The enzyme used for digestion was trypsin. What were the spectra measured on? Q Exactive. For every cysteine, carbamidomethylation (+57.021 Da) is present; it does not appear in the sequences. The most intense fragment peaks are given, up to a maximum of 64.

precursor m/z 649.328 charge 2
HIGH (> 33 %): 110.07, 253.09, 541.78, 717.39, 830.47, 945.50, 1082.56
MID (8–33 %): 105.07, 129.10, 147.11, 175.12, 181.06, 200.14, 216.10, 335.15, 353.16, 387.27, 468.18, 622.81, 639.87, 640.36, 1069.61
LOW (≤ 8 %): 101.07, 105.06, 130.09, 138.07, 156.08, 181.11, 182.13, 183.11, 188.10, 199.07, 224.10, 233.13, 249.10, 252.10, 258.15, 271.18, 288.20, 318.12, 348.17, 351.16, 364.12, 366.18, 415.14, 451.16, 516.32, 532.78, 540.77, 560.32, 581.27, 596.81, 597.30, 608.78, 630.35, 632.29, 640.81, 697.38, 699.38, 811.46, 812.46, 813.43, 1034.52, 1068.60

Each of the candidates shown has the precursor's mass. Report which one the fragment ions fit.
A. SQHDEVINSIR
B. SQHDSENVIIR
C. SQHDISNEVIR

Answer: C

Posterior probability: 99%
Ion assignments:
541.78,y9++
110.07,immonium H
945.50,y8
830.47,y7
717.39,y6
253.09,internal-HD
1082.56,y9
175.12,y1
468.18,b4
216.10,b2
353.16,b3
335.15,b3-H2O
387.27,y3
199.07,b2-NH3
597.30,y10-NH3++
630.35,y5
532.78,y9-H2O++
366.18,internal-HDI
288.20,y2
596.81,y10-H2O++
581.27,b5
699.38,y6-H2O
271.18,y2-NH3
812.46,y7-H2O
101.07,immonium Q
451.16,b4-NH3
188.10,a2
516.32,y4